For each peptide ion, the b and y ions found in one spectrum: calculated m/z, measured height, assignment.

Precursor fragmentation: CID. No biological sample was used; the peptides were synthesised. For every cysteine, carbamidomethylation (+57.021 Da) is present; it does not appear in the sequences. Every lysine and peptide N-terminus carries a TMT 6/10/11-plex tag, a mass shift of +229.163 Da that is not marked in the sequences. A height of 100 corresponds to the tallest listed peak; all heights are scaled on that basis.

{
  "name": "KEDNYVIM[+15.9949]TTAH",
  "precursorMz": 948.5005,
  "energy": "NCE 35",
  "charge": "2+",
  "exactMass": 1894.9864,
  "productMz": [429.2092, 576.2446, 587.4281, 604.3398, 660.8818, 689.3287, 716.4707, 734.3995, 784.9233, 831.4976, 835.4472, 870.9658, 1065.5034, 1108.6039, 1180.5303, 1207.6724, 1320.7563, 1467.7917, 1740.9242],
  "y": [8, 17, 8, 25, 50, 17, 17, 50, 50, 100, 50, 75, 33, 17, 8, 58, 67, 8, 25],
  "label": ["y4", "y5", "b1", "b6(2+)", "b7(2+)", "y6", "b2", "b8(2+)", "b9(2+)", "b3", "b10(2+)", "b11(2+)", "y9", "b5", "y10", "b6", "b7", "b8", "b11"]
}

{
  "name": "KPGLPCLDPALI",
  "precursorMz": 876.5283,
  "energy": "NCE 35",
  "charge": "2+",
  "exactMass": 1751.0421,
  "productMz": [413.2758, 556.3386, 587.4281, 612.8806, 670.3940, 718.9204, 741.5023, 754.4390, 810.9810, 854.5864, 898.4703, 1165.6285, 1224.7539, 1339.7808],
  "y": [3, 1, 13, 4, 100, 3, 1, 29, 42, 10, 4, 5, 2, 10],
  "label": ["y4", "b6(2+)", "b1", "b7(2+)", "b8(2+)", "b9(2+)", "b3", "b10(2+)", "b11(2+)", "b4", "y8", "y11", "b7", "b8"]
}

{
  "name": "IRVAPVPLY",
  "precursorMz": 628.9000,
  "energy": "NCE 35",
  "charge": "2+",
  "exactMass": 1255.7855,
  "productMz": [295.1652, 335.2341, 343.2543, 383.7605, 392.2180, 433.2947, 457.7766, 481.8211, 491.2864, 499.3554, 538.3631, 588.3392, 598.4238, 659.3763, 669.4609, 766.5137, 865.5821, 914.5458, 1075.7189],
  "y": [5, 3, 1, 7, 30, 23, 2, 82, 2, 3, 59, 2, 4, 1, 7, 2, 100, 2, 4],
  "label": ["y2", "b4(2+)", "b1", "b5(2+)", "y3", "b6(2+)", "y8(2+)", "b7(2+)", "y4", "b2", "b8(2+)", "y5", "b3", "y6", "b4", "b5", "b6", "y8", "b8"]
}

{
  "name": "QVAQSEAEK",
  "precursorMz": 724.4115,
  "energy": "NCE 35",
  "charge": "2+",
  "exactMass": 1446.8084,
  "productMz": [358.2288, 376.2757, 457.2972, 496.2665, 505.3183, 528.3343, 545.8007, 576.3555, 656.3929, 705.3980, 743.4249, 792.4301, 872.4675, 920.4886, 943.5046, 991.5258, 1072.5472, 1090.5941],
  "y": [100, 100, 61, 6, 25, 56, 11, 83, 64, 31, 19, 75, 56, 36, 17, 100, 56, 69],
  "label": ["b1", "y1", "b2", "y7(2+)", "y2", "b3", "y8(2+)", "y3", "b4", "y4", "b5", "y5", "b6", "y6", "b7", "y7", "b8", "y8"]
}

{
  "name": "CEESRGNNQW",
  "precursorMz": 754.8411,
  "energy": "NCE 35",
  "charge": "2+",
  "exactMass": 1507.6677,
  "productMz": [333.1557, 390.2009, 446.2132, 447.1987, 474.7240, 495.7230, 519.2435, 531.7454, 560.2443, 588.7669, 618.2631, 648.2861, 652.7962, 735.3181, 774.3641, 861.3962, 891.4192, 948.4407, 990.4388, 1062.4835, 1119.4813, 1176.5265, 1304.5851],
  "y": [1, 13, 6, 2, 3, 1, 25, 10, 2, 32, 3, 66, 100, 10, 4, 59, 11, 3, 24, 4, 16, 5, 2],
  "label": ["y2", "b1", "b5(2+)", "y3", "b6(2+)", "y8(2+)", "b2", "b7(2+)", "y9(2+)", "b8(2+)", "y5", "b3", "b9(2+)", "b4", "y6", "y7", "b5", "b6", "y8", "b7", "y9", "b8", "b9"]
}

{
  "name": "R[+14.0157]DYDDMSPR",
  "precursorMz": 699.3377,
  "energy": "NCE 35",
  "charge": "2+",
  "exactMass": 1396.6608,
  "productMz": [272.1717, 303.1392, 359.2037, 360.6527, 397.2057, 400.2870, 442.1844, 454.7192, 490.2442, 499.6978, 515.3139, 520.2394, 563.7554, 605.2712, 612.2819, 678.3773, 720.2981, 793.4042, 883.3615, 908.4312, 998.3884, 1039.4716, 1126.5037, 1223.5564],
  "y": [3, 4, 3, 1, 2, 8, 5, 9, 100, 2, 48, 9, 10, 65, 46, 100, 7, 65, 29, 89, 15, 4, 6, 10],
  "label": ["y2", "y5(2+)", "y3", "y6(2+)", "b4(2+)", "b1", "y7(2+)", "b5(2+)", "y4", "y8(2+)", "b2", "b6(2+)", "b7(2+)", "y5", "b8(2+)", "b3", "y6", "b4", "y7", "b5", "y8", "b6", "b7", "b8"]
}

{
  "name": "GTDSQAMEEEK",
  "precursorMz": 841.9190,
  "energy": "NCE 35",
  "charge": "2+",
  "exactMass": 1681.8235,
  "productMz": [287.1917, 376.2757, 388.2393, 483.2442, 503.2663, 505.3183, 547.2735, 590.2983, 634.3609, 648.3030, 698.8268, 718.3569, 763.4035, 789.3940, 894.4440, 920.4345, 965.4811, 1049.4771, 1093.5397, 1178.5197, 1180.5718, 1295.5986, 1307.5623, 1396.6464],
  "y": [4, 31, 7, 1, 95, 21, 1, 5, 27, 2, 2, 23, 35, 26, 17, 13, 25, 25, 6, 19, 100, 5, 22, 3],
  "label": ["b1", "y1", "b2", "y6(2+)", "b3", "y2", "y7(2+)", "b4", "y3", "y9(2+)", "y10(2+)", "b5", "y4", "b6", "y5", "b7", "y6", "b8", "y7", "b9", "y8", "y9", "b10", "y10"]
}

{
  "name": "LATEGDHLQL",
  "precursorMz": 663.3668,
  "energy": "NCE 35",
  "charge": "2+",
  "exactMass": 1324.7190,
  "productMz": [260.1605, 343.2543, 373.2445, 414.2914, 477.2481, 510.3035, 515.3391, 533.7902, 597.8195, 625.3304, 644.3817, 682.3519, 816.4301, 953.4890, 983.4792, 1066.5730],
  "y": [2, 1, 1, 1, 53, 4, 1, 35, 100, 1, 5, 2, 15, 11, 1, 12],
  "label": ["y2", "b1", "y3", "b2", "b7(2+)", "y4", "b3", "b8(2+)", "b9(2+)", "y5", "b4", "y6", "b6", "b7", "y9", "b8"]
}

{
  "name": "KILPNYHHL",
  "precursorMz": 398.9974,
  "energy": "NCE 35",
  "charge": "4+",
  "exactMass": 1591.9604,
  "productMz": [132.1019, 136.0781, 203.6135, 269.1608, 285.1452, 294.2177, 342.1666, 350.7597, 390.6930, 406.2197, 407.3018, 442.2762, 455.8281, 487.9626, 512.8496, 569.2831, 594.3813, 662.9107, 683.3260, 780.3787],
  "y": [4, 7, 1, 10, 9, 7, 1, 51, 13, 16, 100, 5, 1, 56, 71, 12, 4, 28, 5, 2],
  "label": ["y1", "y3(3+)", "y3(2+)", "y2", "y4(2+)", "b1(2+)", "y5(2+)", "b2(2+)", "y6(2+)", "y3", "b3(2+)", "b7(3+)", "b4(2+)", "b8(3+)", "b5(2+)", "y4", "b6(2+)", "b7(2+)", "y5", "y6"]
}

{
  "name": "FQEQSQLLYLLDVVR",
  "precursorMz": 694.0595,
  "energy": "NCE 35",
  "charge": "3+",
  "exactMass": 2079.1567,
  "productMz": [274.1874, 301.1870, 373.2558, 377.2386, 488.2827, 495.8028, 505.2972, 552.3448, 601.3668, 616.3741, 634.3398, 659.8901, 714.4509, 723.9194, 762.3984, 788.4407, 849.4304, 852.4700, 877.5142, 977.4890, 990.5983, 1090.5730, 1103.6823, 1203.6571, 1231.7408, 1366.7205],
  "y": [12, 8, 14, 8, 100, 12, 14, 5, 70, 11, 5, 27, 42, 8, 9, 3, 2, 11, 77, 11, 20, 11, 6, 11, 6, 3],
  "label": ["y2", "y5(2+)", "y3", "b1", "y4", "y8(2+)", "b2", "y9(2+)", "y5", "y10(2+)", "b3", "y11(2+)", "y6", "y12(2+)", "b4", "y13(2+)", "b5", "y14(2+)", "y7", "b6", "y8", "b7", "y9", "b8", "y10", "b9"]
}

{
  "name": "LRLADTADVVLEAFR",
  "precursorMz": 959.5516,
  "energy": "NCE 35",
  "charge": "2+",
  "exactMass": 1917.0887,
  "productMz": [343.2543, 393.2245, 499.3554, 510.2797, 522.2671, 543.3113, 592.8455, 612.4395, 618.3170, 635.3511, 642.3797, 683.4766, 698.9217, 710.3776, 734.4196, 763.4430, 788.4281, 798.5035, 833.4880, 872.4958, 899.5512, 948.5149, 970.5883, 1019.5520, 1085.6152, 1120.5997, 1184.6836, 1235.6266, 1283.7521, 1306.6637, 1396.8362, 1419.7478, 1525.8788, 1596.9159, 1743.9843],
  "y": [4, 9, 6, 1, 1, 11, 5, 2, 2, 1, 21, 5, 10, 3, 5, 15, 6, 100, 61, 8, 11, 2, 2, 3, 44, 90, 4, 6, 5, 4, 3, 10, 11, 2, 6],
  "label": ["b1", "y3", "b2", "y9(2+)", "y4", "b8(2+)", "b9(2+)", "b3", "y11(2+)", "y5", "b10(2+)", "b4", "b11(2+)", "y13(2+)", "y6", "b12(2+)", "y14(2+)", "b5", "y7", "b14(2+)", "b6", "y8", "b7", "y9", "b8", "y10", "b9", "y11", "b10", "y12", "b11", "y13", "b12", "b13", "b14"]
}

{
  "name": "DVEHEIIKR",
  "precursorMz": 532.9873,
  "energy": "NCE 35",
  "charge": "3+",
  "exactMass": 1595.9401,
  "productMz": [175.1190, 266.6920, 323.2341, 345.1971, 355.6872, 379.7761, 420.2085, 444.2656, 476.7505, 512.8269, 573.3082, 577.3481, 626.8824, 645.4609, 710.3671, 711.9215, 758.5450, 839.4097, 887.5876, 952.4937, 1065.5778],
  "y": [5, 2, 2, 12, 16, 76, 42, 10, 9, 100, 40, 5, 33, 3, 10, 41, 3, 18, 2, 2, 2],
  "label": ["y1", "y2(2+)", "y3(2+)", "b1", "b4(2+)", "y4(2+)", "b5(2+)", "b2", "b6(2+)", "y6(2+)", "b3", "y7(2+)", "y8(2+)", "y3", "b4", "b8(2+)", "y4", "b5", "y5", "b6", "b7"]
}